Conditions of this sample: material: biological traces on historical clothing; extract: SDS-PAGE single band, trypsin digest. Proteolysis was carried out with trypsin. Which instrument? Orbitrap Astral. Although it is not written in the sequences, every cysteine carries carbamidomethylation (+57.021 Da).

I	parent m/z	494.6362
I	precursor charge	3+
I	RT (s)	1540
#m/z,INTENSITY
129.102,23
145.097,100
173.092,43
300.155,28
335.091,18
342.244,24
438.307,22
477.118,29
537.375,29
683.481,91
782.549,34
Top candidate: TAEGLEVVPLKVVK (prob. 0.60)
Neutral mass: 1480.887 Da
What each peak is:
ion	m/z
y1-18	129.102
a2	145.097
b2	173.092
EGL internal	300.155
y6^2+	342.244
VPLK internal	438.307
PLKVV internal	537.375
y6	683.481
y7	782.549